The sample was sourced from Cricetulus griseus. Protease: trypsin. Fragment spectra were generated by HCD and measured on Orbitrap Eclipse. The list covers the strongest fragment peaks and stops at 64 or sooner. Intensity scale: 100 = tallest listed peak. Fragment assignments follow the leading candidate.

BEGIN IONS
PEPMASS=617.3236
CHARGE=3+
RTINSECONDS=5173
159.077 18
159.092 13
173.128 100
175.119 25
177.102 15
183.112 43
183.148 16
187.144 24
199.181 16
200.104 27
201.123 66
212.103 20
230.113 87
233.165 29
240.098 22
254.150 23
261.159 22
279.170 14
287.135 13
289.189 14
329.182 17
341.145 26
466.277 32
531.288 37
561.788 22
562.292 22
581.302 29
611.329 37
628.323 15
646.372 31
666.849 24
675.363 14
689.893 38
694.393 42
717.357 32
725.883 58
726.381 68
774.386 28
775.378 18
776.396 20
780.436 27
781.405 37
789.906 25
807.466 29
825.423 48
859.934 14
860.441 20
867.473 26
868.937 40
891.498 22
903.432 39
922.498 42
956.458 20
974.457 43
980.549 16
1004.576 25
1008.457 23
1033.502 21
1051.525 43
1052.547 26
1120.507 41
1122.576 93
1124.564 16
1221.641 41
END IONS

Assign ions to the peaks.
internal SA (159.077), a(2) (173.128), y(1) (175.119), b(2)-H2O (183.112), internal AQ (200.104), b(2) (201.123), internal QT-H2O (212.103), internal QT (230.113), b(3)-H2O (254.150), internal SAQ (287.135), internal TQV (329.182), y(3) (466.277), y(9)++ (561.788), y(9)++ isotope (562.292), y(4) (581.302), y(10)++ (611.329), y(11)-NH3++ (666.849), y(11)++ (675.363), y(5) (694.393), y(12)-NH3++ (717.357), y(12)++ (725.883), y(12)++ isotope (726.381), b(8)-H2O (781.405), y(13)++ (789.906), y(6) (807.466), y(14)++ (825.423), y(15)-H2O++ (859.934), y(15)-NH3++ (860.441), y(15)++ (868.937), y(7) (922.498), y(8) (1051.525), y(9) (1122.576), y(10) (1221.641)

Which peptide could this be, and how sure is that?
LSAQTQVAEDILDKYR
Probability correct: 99%

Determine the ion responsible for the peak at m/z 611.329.
The ion y(10)++ accounts for m/z 611.329: the last 10 residues (VAEDILDKYR), charge 2+.